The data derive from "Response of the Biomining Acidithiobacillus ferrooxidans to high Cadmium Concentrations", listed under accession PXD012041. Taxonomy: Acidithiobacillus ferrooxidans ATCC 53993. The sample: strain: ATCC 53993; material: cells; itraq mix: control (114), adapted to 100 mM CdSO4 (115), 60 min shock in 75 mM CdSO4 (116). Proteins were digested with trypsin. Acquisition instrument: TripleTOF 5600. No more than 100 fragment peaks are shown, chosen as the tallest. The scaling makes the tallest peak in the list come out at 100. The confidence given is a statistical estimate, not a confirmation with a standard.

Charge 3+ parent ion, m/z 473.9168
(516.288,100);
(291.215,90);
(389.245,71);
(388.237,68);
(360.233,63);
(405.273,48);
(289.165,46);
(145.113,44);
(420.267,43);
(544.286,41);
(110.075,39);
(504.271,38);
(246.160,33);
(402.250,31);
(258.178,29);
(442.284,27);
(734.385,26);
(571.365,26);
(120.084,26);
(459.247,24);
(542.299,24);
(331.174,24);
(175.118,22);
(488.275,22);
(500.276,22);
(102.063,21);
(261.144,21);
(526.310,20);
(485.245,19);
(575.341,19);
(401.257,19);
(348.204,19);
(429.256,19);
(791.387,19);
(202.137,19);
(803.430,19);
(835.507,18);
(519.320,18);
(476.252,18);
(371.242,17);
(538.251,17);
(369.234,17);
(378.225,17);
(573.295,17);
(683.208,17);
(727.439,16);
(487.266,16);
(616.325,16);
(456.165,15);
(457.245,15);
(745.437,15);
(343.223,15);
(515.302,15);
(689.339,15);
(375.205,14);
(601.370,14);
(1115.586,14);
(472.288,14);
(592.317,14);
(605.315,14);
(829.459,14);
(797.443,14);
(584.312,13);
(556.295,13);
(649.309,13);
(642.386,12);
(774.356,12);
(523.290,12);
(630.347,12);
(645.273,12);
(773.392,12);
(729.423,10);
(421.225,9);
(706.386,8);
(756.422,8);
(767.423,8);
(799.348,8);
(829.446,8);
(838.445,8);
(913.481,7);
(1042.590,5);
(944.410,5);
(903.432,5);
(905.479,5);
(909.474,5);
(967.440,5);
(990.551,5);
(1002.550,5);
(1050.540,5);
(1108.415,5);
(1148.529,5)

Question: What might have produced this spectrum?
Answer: (itraq4)-GSVQLGETDITR
Match confidence: 0.99

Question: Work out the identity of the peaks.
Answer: y_1 = 175.118, y_3 = 389.245, y_4 = 504.271, y_5 = 605.315, y_7 = 791.387, b_2 = 289.165, b_3 = 388.237, b_4 = 516.288, y_3-H2O = 371.242, y_7-H2O = 773.392, y_7-NH3 = 774.356, b_7-H2O = 797.443, a_3 = 360.233

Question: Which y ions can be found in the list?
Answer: y1, y3, y4, y5 and y7.